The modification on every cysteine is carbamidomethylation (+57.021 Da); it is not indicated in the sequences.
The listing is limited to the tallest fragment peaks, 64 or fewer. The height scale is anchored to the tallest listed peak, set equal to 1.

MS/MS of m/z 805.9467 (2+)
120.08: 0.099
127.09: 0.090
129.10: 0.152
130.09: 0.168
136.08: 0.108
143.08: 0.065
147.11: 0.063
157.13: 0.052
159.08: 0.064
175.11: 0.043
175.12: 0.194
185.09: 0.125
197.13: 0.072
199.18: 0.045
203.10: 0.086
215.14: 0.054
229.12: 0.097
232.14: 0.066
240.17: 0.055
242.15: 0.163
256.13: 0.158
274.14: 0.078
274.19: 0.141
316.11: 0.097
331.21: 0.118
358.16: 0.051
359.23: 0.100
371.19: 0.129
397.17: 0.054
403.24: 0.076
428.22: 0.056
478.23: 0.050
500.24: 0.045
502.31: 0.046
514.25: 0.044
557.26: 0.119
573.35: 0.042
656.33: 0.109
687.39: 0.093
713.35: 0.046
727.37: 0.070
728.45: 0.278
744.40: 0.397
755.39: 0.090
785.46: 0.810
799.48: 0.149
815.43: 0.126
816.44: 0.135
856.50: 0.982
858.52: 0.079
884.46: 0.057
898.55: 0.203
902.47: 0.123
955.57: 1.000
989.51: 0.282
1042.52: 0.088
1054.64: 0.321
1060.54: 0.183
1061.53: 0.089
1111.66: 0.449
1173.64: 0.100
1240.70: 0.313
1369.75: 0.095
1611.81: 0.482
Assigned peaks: nothing assigned
Suggested sequence: no confident match
Precursor neutral mass: 1609.879 Da

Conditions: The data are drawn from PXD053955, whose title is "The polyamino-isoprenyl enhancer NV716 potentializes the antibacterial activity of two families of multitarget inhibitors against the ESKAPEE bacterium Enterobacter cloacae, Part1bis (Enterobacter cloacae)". The sample analysed here came from Enterobacter cloacae. Sample conditions: strain: ATCC 23355; material: cell lysate; extract: streptavidin enrichment of click-labelled proteins. Cleaved with trypsin. The measurements were made on Q Exactive Plus. Processing: isotope clusters collapsed and converted to charge 1; other peaks left as measured.